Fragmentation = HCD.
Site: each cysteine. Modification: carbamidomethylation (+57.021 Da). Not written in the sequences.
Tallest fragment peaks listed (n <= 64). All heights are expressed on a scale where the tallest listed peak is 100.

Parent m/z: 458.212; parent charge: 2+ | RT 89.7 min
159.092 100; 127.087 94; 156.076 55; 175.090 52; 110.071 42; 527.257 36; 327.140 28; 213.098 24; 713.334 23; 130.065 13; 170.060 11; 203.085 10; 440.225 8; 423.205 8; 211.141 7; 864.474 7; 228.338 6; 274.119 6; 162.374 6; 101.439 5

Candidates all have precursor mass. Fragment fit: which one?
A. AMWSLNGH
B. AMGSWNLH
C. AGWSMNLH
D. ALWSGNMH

Best fit: A
Looking at matched b and y ions, we get 7 for A, 3 for B, 1 for C and 1 for D.

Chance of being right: 0.99
Interpreted peaks: 159.092 (imm W) | 156.076 (y1) | 175.090 (a2) | 110.071 (imm H) | 527.257 (y5) | 327.140 (y3) | 213.098 (y2) | 713.334 (y6) | 203.085 (b2) | 440.225 (y4) | 274.119 (internal WS)